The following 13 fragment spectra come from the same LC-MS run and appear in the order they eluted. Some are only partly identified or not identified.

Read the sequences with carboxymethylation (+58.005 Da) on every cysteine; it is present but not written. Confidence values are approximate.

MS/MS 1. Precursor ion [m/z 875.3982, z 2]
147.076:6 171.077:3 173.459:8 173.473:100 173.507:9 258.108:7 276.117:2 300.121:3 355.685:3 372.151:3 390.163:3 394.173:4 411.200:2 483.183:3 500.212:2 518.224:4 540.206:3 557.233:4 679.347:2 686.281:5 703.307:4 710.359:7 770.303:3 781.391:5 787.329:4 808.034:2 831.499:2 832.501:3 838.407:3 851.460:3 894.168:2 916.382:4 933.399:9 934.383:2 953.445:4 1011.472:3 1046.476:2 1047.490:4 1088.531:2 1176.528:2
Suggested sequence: GQGSVSTSITEGQQNEQ
Assignment confidence: very likely, 90%
Identified fragments: y1 = 147.08; y2-H2O = 258.11; y2 = 276.12; y3-H2O = 372.15; y3 = 390.16; b5-H2O = 411.20; y4-H2O = 500.21; y4 = 518.22; y6-NH3 = 686.28; y6 = 703.31; y8-NH3 = 916.38; y8 = 933.40; y9 = 1046.48; b11 = 1047.49

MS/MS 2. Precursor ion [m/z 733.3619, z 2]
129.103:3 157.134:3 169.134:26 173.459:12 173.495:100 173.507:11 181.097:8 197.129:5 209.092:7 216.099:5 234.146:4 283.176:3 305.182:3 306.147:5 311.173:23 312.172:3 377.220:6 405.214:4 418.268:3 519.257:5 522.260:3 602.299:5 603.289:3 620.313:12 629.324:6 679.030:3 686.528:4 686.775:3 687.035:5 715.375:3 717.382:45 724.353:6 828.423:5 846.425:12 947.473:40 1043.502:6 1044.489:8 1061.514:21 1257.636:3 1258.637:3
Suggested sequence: (pyro)-QPPVNTEPSDLASK
Assignment confidence: near certain, 99%
Identified fragments: y1-H2O = 129.10; PV-CO internal = 169.13; a2 = 181.10; PV internal = 197.13; b2 = 209.09; NT internal = 216.10; y2 = 234.15; y3 = 305.18; b3 = 306.15; PVN internal = 311.17; a4 = 377.22; b4 = 405.21; y4 = 418.27; b5 = 519.26; y10-H2O^2+ = 522.26; b6-H2O = 602.30; b6 = 620.31; y12^2+ = 629.32; y7 = 717.38; prec-H2O^2+ = 724.35; y8-H2O = 828.42; y8 = 846.43; y9 = 947.47; y10-H2O = 1043.50; y10-NH3 = 1044.49; y10 = 1061.51; y12 = 1257.64; y12 13C = 1258.64

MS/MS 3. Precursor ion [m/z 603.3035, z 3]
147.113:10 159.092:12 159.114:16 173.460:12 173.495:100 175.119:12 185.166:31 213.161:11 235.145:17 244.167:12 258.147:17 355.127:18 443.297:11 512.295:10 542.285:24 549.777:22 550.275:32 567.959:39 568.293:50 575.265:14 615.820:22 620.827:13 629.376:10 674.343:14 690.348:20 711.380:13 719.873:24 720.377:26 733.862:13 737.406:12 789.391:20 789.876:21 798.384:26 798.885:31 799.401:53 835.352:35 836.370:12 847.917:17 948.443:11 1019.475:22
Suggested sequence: IVESPDISKDEDYLGK
Assignment confidence: very likely, 90%
Identified fragments: y1 = 147.11; y3^2+ = 159.11; a2 = 185.17; b2 = 213.16; y12^2+ = 690.35; y13^2+ = 733.86; y14-H2O^2+ = 789.39; y14-NH3^2+ = 789.88; y14^2+ = 798.38; y14^2+ 13C = 798.89; y15^2+ = 847.92

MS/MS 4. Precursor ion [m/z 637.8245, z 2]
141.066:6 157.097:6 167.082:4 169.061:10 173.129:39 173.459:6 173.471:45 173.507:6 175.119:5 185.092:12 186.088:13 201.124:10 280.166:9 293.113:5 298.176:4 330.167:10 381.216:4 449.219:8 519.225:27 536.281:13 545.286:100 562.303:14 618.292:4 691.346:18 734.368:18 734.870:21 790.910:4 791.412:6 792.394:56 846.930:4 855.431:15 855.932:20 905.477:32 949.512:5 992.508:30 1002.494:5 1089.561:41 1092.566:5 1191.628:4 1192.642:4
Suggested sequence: ANPSLTELCLR
Assignment confidence: near certain, 99%
Identified fragments: PS-CO internal = 157.10; PS-H2O internal = 167.08; b2-NH3 = 169.06; SL-CO internal = 173.13; y1 = 175.12; PS internal = 185.09; b2 = 186.09; SL internal = 201.12; PSL-H2O internal = 280.17; PSL internal = 298.18; y3 = 449.22; y9-H2O^2+ = 536.28; y9^2+ = 545.29; y4 = 562.30; y5 = 691.35; y6 = 792.39; y7 = 905.48; y8 = 992.51; y9 = 1089.56

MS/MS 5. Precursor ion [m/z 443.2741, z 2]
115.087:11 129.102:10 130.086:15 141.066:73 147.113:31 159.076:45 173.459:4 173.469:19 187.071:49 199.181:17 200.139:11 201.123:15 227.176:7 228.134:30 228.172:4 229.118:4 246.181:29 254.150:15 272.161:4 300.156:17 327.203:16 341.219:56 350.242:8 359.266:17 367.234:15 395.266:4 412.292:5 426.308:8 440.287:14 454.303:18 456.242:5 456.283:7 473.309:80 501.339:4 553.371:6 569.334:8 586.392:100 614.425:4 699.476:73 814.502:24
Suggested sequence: ADLLNLVK
Assignment confidence: near certain, 99%
Identified fragments: y1-H2O = 129.10; y1-NH3 = 130.09; y1 = 147.11; a2 = 159.08; b2 = 187.07; LL-CO internal = 199.18; LN-CO internal = 200.14; DL-CO internal = 201.12; LL internal = 227.18; LN internal = 228.13; y2-H2O = 228.17; DL internal = 229.12; y2 = 246.18; a3 = 272.16; b3 = 300.16; NLV internal = 327.20; LLN internal = 341.22; y6^2+ = 350.24; y3 = 359.27; LNLV internal = 440.29; LLNL internal = 454.30; DLLN internal = 456.24; y4-NH3 = 456.28; y4 = 473.31; y5 = 586.39; y6 = 699.48; y7 = 814.50

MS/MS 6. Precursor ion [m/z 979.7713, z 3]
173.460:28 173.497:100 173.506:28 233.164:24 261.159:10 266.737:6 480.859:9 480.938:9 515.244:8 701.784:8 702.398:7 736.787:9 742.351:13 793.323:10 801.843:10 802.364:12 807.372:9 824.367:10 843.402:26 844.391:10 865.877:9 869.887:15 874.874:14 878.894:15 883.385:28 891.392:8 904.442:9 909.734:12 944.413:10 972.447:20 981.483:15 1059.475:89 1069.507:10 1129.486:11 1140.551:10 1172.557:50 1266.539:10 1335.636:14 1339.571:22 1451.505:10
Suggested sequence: LFEGENEHLASM(ox)NNYLSETYQEFR
Assignment confidence: very likely, 90%
Identified fragments: a2 = 233.16; b2 = 261.16; y5 = 742.35; b14-NH3^2+ = 793.32; b14^2+ = 801.84; y6 = 843.40; b15-NH3^2+ = 874.87; b15^2+ = 883.39; y7 = 972.45; y8 = 1059.48; b9 = 1069.51; b10 = 1140.55; y9 = 1172.56; y10 = 1335.64

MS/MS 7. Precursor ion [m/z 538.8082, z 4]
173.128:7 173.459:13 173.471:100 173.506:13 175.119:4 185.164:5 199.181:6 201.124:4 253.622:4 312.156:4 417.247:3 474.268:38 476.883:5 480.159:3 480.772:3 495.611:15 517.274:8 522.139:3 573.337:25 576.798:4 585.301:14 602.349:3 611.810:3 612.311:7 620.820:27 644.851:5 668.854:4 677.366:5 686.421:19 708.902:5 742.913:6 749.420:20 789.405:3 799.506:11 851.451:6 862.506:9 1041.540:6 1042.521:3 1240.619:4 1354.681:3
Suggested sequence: ASEALRQEGVQALILVGLER
Assignment confidence: very likely, 90%
Identified fragments: y1 = 175.12; y3 = 417.25; y4 = 474.27; y5 = 573.34; b11^2+ = 585.30; b12-H2O^2+ = 611.81; b12-NH3^2+ = 612.31; b12^2+ = 620.82; b13-NH3^2+ = 668.85; b13^2+ = 677.37; y6 = 686.42; y7 = 799.51; b10 = 1041.54

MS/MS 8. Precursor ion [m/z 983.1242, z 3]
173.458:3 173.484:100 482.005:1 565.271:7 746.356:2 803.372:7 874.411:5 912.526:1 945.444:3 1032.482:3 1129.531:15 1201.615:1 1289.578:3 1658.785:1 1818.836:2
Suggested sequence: SGENCLLYTHLPLDGFPSAAGPEALCR
Assignment confidence: very likely, 90%
Identified fragments: y11^2+ = 565.27; y6 = 746.36; y7 = 803.37; y8 = 874.41; y9 = 945.44; y10 = 1032.48; y11 = 1129.53; b11 = 1289.58; y16 = 1658.79; b16 = 1818.84

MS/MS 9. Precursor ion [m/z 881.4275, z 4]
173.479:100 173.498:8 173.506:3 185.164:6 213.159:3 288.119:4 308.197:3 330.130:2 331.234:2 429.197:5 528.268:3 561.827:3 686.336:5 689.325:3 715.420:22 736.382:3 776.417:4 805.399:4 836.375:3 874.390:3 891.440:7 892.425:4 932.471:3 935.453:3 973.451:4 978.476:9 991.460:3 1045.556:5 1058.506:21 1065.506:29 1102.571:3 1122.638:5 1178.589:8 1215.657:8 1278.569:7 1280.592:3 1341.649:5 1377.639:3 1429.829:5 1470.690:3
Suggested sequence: VISDTSDSSVTADVYLASLQEYISSDDTTQAIK
Assignment confidence: very likely, 90%
Identified fragments: a2 = 185.16; b2 = 213.16; TAD internal = 288.12; y3 = 331.23; y7 = 776.42; y8 = 891.44; y17^2+ = 935.45; b10-H2O = 973.45; y9 = 978.48; b10 = 991.46; y10 = 1065.51; y11 = 1178.59; b13 = 1278.57; y12 = 1341.65; b14 = 1377.64; y13 = 1470.69

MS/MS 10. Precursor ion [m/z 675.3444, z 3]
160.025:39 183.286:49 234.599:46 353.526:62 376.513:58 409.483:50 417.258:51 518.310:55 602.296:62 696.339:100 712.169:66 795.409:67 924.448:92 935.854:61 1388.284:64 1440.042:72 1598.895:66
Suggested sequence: NM(ox)INIISGLQEVFGCAIK
Assignment confidence: toss-up, 60%
Runners-up: something unlisted, toss-up, 40%
Identified fragments: b5 = 602.30; y6 = 696.34; y7 = 795.41; y8 = 924.45

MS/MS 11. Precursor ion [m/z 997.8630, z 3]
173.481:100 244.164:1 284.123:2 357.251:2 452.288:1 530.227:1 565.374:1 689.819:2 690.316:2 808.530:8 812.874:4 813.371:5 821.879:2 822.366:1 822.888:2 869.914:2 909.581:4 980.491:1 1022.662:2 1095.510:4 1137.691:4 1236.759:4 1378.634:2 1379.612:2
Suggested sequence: LINLDHCIDPADYTLVDLTPVAAILPK
Assignment confidence: very likely, 90%
Identified fragments: y2 = 244.16; DPA internal = 284.12; y3 = 357.25; PVAAI internal = 452.29; PVAAIL internal = 565.37; b12^2+ = 689.82; b12^2+ 13C = 690.32; y8 = 808.53; b14-H2O^2+ = 812.87; b14-NH3^2+ = 813.37; b14^2+ = 821.88; b15-NH3^2+ = 869.91; y9 = 909.58; b8 = 980.49; y10 = 1022.66; b9 = 1095.51; y11 = 1137.69; y12 = 1236.76; b12 = 1378.63

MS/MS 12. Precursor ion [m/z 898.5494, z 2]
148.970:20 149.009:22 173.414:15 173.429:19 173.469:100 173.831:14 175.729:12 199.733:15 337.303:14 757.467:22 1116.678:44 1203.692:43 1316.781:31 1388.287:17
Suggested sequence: LGLPVLSPEFLLTGVLK
Assignment confidence: toss-up, 60%
Runners-up: something unlisted, toss-up, 40%
Identified fragments: y10 = 1116.68; y11 = 1203.69; y12 = 1316.78

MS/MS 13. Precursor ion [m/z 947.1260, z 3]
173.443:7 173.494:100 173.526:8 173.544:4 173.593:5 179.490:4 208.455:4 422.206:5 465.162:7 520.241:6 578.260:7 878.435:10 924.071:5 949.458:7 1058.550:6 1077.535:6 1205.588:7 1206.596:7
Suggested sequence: DYDALFPVADDVSLLQQASSALDETR
Assignment confidence: toss-up, 60%
Runners-up: something unlisted, toss-up, 40%
Identified fragments: b4 = 465.16; y4 = 520.24; b5 = 578.26; y8 = 878.44; y9 = 949.46; y10 = 1077.54; y11 = 1205.59; y11 13C = 1206.60

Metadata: Biological source: Sus scrofa. Conditions of this sample: material: vocal fold; treatment: decellularized. For digestion, trypsin was used. Mass spectrometer used: Orbitrap Fusion.